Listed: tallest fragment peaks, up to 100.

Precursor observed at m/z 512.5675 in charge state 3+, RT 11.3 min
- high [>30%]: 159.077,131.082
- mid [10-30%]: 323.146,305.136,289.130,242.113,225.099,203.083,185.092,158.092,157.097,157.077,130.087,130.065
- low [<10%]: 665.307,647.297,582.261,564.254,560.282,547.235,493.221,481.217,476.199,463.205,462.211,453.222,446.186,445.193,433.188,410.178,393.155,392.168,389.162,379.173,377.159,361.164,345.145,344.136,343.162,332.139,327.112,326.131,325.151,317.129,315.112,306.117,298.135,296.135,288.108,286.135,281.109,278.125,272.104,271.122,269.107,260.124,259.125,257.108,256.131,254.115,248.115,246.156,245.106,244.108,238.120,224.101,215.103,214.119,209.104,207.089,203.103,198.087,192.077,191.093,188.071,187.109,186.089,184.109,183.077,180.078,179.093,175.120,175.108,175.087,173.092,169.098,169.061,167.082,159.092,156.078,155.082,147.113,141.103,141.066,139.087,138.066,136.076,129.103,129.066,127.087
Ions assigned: 186.089: b_2 +NA | 323.146: b_3 +H | 410.178: b_4 +S | 481.217: b_5 +A | 582.261: b_6 +T | 214.119: y_3-H2O | 169.061: b_2-NH3 | 305.136: b_3-H2O | 306.117: b_3-NH3 | 392.168: b_4-H2O | 393.155: b_4-NH3 | 463.205: b_5-H2O | 564.254: b_6-H2O | 665.307: b_7-H2O | 158.092: a_2 | 453.222: a_5 | 136.076: imm Y | 159.092: imm W
What it could be:
1. NAHSATTWSGQYVGG: 85%
Formula: C66H94N20O23
Theoretical neutral mass: 1534.6801 Da
Mass error: +0.4 ppm
Cleavages seen: 5 of 14
Protein: Streptavidin (P22629)
Protein positions: 109-123
Species: Streptomyces avidinii
Observed mass: 1534.681 Da
Peptide ends: one end was not made by the enzyme
Residues whose order the peaks leave open: N1-A2, T7-G15

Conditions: Sample source (organism): Pseudomonas aeruginosa MPAO1/P1. Experimental condition: strain: PAO1; material: cells. Digest: trypsin. Spectra from Q Exactive HF, fragmentation method HCD.